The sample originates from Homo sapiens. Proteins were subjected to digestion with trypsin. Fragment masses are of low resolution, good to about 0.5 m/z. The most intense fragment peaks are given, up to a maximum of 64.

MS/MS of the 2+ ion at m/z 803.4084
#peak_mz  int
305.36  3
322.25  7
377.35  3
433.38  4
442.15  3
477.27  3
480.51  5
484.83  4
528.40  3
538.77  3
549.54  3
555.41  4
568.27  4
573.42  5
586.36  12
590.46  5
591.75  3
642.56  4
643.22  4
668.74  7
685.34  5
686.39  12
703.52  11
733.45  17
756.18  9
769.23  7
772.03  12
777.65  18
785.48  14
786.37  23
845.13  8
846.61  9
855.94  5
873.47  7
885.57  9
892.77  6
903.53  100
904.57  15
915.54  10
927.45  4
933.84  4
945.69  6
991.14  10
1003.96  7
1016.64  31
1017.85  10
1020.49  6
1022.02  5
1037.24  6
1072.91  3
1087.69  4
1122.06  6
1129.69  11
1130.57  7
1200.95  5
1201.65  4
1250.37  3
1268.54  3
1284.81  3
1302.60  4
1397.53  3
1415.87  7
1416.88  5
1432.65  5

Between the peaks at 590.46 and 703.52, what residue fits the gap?
The gap is 113.06, which matches leucine or isoleucine (L/I), residue mass 113.08.

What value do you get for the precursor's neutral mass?
Subtract 1.00728 from the m/z and multiply the result by 2: 1604.802 Da.

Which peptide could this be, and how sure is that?
W[Trp->Kynurenin]NTALIGLM[Oxidation]TYFR
Estimated probability: 90%

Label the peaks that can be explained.
y2	322.25
b4	477.27
b5-NH3	573.42
y4	586.36
b5	590.46
b6-NH3	686.39
b6	703.52
y5	733.45
y6	846.61
b8	873.47
y7-H2O	885.57
y7	903.53
y7 13C	904.57
y8	1016.64
b9	1020.49
y9	1129.69
y9 13C	1130.57
y12	1415.87
y12 13C	1416.88

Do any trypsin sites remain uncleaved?
The peptide contains none.

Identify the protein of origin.
Pre-mRNA-processing-splicing factor 8 (PRPF8, Q6P2Q9), residues 1263 to 1275.

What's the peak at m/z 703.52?
m/z 703.52 is due to b6, that is, the first 6 residues (WNTALI), charge 1+.